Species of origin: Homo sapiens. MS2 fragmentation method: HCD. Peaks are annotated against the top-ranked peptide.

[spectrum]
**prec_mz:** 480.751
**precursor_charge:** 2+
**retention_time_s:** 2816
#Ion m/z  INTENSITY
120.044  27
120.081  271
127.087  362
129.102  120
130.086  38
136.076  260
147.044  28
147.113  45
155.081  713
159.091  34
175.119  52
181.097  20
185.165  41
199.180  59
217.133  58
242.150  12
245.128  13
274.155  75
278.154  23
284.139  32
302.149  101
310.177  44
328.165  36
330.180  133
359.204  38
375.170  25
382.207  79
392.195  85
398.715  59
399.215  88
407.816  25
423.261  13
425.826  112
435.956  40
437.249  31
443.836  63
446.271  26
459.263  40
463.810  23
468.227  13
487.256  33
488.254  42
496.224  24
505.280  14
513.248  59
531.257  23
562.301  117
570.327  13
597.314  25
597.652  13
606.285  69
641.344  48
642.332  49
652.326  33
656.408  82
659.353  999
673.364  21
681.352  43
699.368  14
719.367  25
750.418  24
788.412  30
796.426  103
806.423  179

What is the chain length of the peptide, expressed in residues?
9 residues.

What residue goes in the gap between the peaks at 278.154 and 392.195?
Here the gap is 114.041, a match for asparagine (N) with its residue mass of 114.043.

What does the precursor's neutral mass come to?
(m/z − 1.00728) × 2 = 959.487 Da.

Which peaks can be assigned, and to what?
y1	147.113
y2	278.154
y3	392.195
y4	505.280
y5	562.301
y6	659.353
y6++	330.180
y7	806.423
b2	155.081
b3	302.149
y1-H2O	129.102
y1-NH3	130.086
y3-NH3	375.170
y4-NH3	488.254
y6-NH3	642.332
b3-H2O	284.139
a2	127.087
a3	274.155
internal-PF-CO	217.133
internal-PF	245.128
internal-PGLN	382.207
internal-PGLNM	513.248
imm. F	120.081

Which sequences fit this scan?
GPFPGLNMK (99%)

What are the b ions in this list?
b2 and b3.

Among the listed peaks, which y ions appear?
y1, y2, y3, y4, y5, y6 and y7.

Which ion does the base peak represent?
The identity of the m/z 659.353 peak is y6: the last 6 residues (PGLNMK), charge 1+.